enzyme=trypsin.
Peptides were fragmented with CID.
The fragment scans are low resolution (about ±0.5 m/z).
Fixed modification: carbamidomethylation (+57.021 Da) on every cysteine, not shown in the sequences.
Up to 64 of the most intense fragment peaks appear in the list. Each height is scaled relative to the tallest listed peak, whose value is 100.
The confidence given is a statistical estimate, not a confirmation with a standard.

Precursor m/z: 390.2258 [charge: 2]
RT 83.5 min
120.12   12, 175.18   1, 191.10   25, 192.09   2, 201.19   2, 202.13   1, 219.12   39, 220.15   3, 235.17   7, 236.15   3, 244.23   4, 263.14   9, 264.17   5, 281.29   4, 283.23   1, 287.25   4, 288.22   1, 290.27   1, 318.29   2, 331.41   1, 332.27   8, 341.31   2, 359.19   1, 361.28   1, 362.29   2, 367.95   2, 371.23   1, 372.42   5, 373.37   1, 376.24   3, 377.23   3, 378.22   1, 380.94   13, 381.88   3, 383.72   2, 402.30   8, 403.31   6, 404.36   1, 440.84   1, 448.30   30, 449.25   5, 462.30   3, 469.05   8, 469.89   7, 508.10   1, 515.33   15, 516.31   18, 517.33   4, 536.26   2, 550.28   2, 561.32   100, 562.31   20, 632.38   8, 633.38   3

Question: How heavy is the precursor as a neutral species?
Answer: 778.437 Da, obtained as 2 × (m/z − 1.00728).

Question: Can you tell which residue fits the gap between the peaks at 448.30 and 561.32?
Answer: A difference of 113.02 is observed; it matches leucine or isoleucine (L/I), residue mass 113.08.

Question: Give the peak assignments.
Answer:
244.23 y2
448.30 y4
561.32 y5
281.29 y5(2+)
632.38 y6
219.12 b2
332.27 b3
536.26 b5
633.38 b6
191.10 a2
449.25 y4+i
562.31 y5+i

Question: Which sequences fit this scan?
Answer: FAIFGPK
Confidence: fairly confident